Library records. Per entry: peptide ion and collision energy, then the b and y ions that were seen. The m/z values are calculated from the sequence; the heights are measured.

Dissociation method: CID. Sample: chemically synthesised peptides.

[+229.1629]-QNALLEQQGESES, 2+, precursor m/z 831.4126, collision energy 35
322.124	6	y3
358.229	4	b1
451.167	1	y4
472.272	7	b2
508.189	11	y5
543.309	19	b3
636.247	20	y6
656.393	54	b4
764.306	55	y7
769.477	100	b5
893.348	39	y8
898.520	90	b6
1006.432	24	y9
1026.578	38	b7
1119.516	8	y10
1154.637	34	b8
1190.554	2	y11
1211.658	4	b9
1304.596	2	y12
1340.701	23	b10
1427.733	4	b11

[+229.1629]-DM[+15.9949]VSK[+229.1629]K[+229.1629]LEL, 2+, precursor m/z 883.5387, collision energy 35
345.197	12	b1
492.233	4	b2
544.876	3	y5^2+
588.392	4	y6^2+
591.301	4	b3
637.926	4	y7^2+
678.333	1	b4
696.928	20	b6^2+
711.444	76	y8^2+
731.486	11	y4
753.470	37	b7^2+
817.991	100	b8^2+
1035.591	2	b5
1088.744	5	y5
1175.776	13	y6
1274.845	4	y7
1421.880	7	y8

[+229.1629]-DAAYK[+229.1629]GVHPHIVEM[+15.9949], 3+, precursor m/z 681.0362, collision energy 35
295.096	1	y2
345.197	5	b1
394.164	1	y3
416.234	1	b2
487.271	1	b3
504.300	2	b5^2+
507.248	3	y4
532.811	3	b6^2+
582.345	54	b7^2+
644.307	4	y5
650.874	100	b8^2+
699.401	2	b9^2+
741.360	16	y6
767.930	16	b10^2+
813.437	1	y12^2+
824.472	14	b11^2+
848.956	6	y13^2+
874.006	12	b12^2+
878.419	2	y7
938.528	6	b13^2+
1300.741	1	b8

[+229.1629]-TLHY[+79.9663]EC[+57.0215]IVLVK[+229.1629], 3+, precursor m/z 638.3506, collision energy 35
331.218	1	b1
344.252	3	y4^2+
376.276	39	y1
412.699	2	b4^2+
475.344	50	y2
477.220	7	b5^2+
545.331	1	y7^2+
557.236	41	b6^2+
581.361	3	b3
588.428	48	y3
613.778	75	b7^2+
663.312	100	b8^2+
687.497	28	y4
719.854	57	b9^2+
769.388	13	b10^2+
800.581	4	y5
824.391	1	b4
953.433	1	b5
960.611	1	y6
1113.464	2	b6
1226.548	1	b7

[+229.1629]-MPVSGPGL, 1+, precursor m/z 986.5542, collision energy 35
286.176	5	y3
343.198	4	y4
361.211	27	b1
430.230	12	y5
458.263	7	b2
529.298	13	y6
557.332	39	b3
626.351	100	y7
644.364	42	b4
701.385	52	b5
798.438	3	b6
855.460	17	b7

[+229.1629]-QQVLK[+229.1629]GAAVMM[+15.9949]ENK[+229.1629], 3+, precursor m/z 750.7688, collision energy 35
358.229	8	b1
376.276	11	y1
449.222	1	y5^2+
486.287	8	b2
490.319	16	y2
498.756	1	y6^2+
528.352	18	b5^2+
534.275	1	y7^2+
556.863	10	b6^2+
569.794	2	y8^2+
585.356	8	b3
592.382	35	b7^2+
598.304	1	y9^2+
619.361	18	y3
627.900	68	b8^2+
677.435	100	b9^2+
698.440	10	b4
742.955	21	b10^2+
766.397	8	y4
776.933	4	y10^2+
816.472	11	b11^2+
833.475	30	y11^2+
880.994	20	b12^2+
883.009	6	y12^2+
897.437	16	y5
938.015	11	b13^2+
947.039	10	y13^2+
996.506	8	y6
1055.698	2	b5
1067.543	4	y7
1183.756	1	b7
1195.601	4	y9
1254.793	3	b8
1353.862	3	b9

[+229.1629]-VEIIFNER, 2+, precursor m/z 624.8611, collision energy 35
175.119	3	y1
304.162	5	y2
329.239	35	b1
418.204	6	y3
458.281	72	b2
460.745	3	y7^2+
565.273	16	y4
571.365	61	b3
678.357	27	y5
684.449	100	b4
791.441	53	y6
831.518	45	b5
920.484	73	y7
945.561	31	b6
1074.603	61	b7

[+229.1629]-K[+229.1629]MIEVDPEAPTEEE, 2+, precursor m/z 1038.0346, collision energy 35
587.428	19	b1
604.246	24	y5
675.283	10	y6
700.897	7	b8^2+
718.469	3	b2
736.415	14	b9^2+
784.942	1	b10^2+
831.553	4	b3
835.465	4	b11^2+
899.987	12	b12^2+
901.379	52	y8
960.595	10	b4
964.508	20	b13^2+
1016.405	4	y9
1059.664	10	b5
1174.691	100	b6
1400.786	12	b8
1471.823	28	b9

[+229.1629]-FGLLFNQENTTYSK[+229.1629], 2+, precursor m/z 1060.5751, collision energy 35
376.276	24	y1
377.239	29	b1
434.260	41	b2
463.308	35	y2
547.344	94	b3
626.371	53	y3
660.428	100	b4
727.419	35	y4
787.407	12	y11^2+
807.497	59	b5
828.466	41	y5
921.540	59	b6
942.509	59	y6
1049.598	24	b7
1071.552	29	y7
1178.641	41	b8
1199.611	29	y8
1292.684	24	b9
1313.653	82	y9
1393.731	12	b10
1460.722	76	y10
1494.779	18	b11
1573.806	29	y11
1657.842	12	b12
1743.911	24	y13
1744.874	29	b13

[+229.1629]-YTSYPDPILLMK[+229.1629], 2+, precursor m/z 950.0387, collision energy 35
376.276	29	y1
393.234	19	b1
472.314	1	y6^2+
494.281	20	b2
507.316	40	y2
581.313	44	b3
620.400	44	y3
733.484	33	y4
744.377	74	b4
841.429	3	b5
846.568	3	y5
943.621	41	y6
956.456	71	b6
1053.509	1	b7
1058.648	5	y7
1155.701	100	y8
1166.593	11	b8
1279.677	12	b9
1318.764	12	y9
1392.761	10	b10
1405.796	11	y10
1506.844	14	y11
1523.802	7	b11